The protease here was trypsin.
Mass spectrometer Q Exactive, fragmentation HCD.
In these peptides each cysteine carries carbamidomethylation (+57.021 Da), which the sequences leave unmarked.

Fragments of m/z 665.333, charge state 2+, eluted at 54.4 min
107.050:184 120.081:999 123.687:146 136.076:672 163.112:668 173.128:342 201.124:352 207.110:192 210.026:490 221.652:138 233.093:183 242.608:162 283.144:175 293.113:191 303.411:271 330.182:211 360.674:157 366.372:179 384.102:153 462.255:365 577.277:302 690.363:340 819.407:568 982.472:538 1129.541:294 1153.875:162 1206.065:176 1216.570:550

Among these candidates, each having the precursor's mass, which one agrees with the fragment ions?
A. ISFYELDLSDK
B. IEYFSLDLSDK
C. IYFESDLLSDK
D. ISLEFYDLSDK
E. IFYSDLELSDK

Answer: A
Totals of matched b and y ions: 8 for A, 4 for B, 3 for C, 5 for D and 3 for E.

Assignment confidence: very high, 99%
Assignments:
y4: 462.255
y5: 577.277
y6: 690.363
y7: 819.407
y8: 982.472
y9: 1129.541
y10: 1216.570
b2: 201.124
b3-H2O: 330.182
a2: 173.128
internal YE: 293.113
imm. F: 120.081
imm. Y: 136.076